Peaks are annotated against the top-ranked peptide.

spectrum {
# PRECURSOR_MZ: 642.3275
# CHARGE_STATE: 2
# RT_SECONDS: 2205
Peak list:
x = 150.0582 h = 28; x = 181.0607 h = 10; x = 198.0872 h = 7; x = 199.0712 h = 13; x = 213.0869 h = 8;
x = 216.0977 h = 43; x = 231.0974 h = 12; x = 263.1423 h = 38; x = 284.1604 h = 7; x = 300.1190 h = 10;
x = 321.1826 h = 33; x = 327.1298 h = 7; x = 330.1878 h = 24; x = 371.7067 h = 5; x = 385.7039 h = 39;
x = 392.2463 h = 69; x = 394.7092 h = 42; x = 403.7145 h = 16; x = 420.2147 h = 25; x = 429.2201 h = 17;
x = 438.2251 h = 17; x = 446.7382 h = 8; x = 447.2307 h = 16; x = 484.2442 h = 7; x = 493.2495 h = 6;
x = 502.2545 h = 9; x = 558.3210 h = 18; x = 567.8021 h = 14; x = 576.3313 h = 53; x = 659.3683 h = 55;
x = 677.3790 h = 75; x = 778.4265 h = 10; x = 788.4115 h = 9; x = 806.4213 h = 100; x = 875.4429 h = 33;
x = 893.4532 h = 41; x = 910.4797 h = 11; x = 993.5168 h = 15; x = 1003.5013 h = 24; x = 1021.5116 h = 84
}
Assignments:
150.0582 y1
263.1423 y2
392.2463 b1
576.3313 b3
677.3790 b4
806.4213 b5
893.4532 b6
1021.5116 b7
558.3210 b3-H2O
659.3683 b4-H2O
788.4115 b5-H2O
875.4429 b6-H2O
1003.5013 b7-H2O
778.4265 a5
993.5168 a7
198.0872 internal-SQ-H2O
213.0869 internal-TE-H2O
216.0977 internal-SQ
231.0974 internal-TE
Match: [TMTpro]-SPSTESQLM
Confidence in the match: 0.99
Could also be: none close
Mods: a TMTpro tag on the N-terminus
Chemical formula: C47[13C]7H91N11[15N]2O20S
Calculated mass: 1282.6400 Da
Error: +0.4 ppm
Explained intensity: 68%
Bond coverage: 7 of 8
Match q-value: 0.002
Source protein: Beta-adducin (Add2, Q9QYB8)
Position in protein: 530-538
Observed mass: 1282.640 Da
Peptide ends: one end was not made by the enzyme
Residues the ladder does not order: P2-S3

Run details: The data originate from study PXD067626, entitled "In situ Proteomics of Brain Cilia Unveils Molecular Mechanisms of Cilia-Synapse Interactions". Sample from Mus musculus. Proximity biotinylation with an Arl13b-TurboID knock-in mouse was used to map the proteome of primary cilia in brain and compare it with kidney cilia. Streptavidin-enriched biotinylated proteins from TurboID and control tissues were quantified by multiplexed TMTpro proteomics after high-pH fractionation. Sample conditions: extract: streptavidin-enriched biotinylated proteins; fraction: fraction 3. Enzymatic digestion was performed using trypsin. Fragmented using HCD.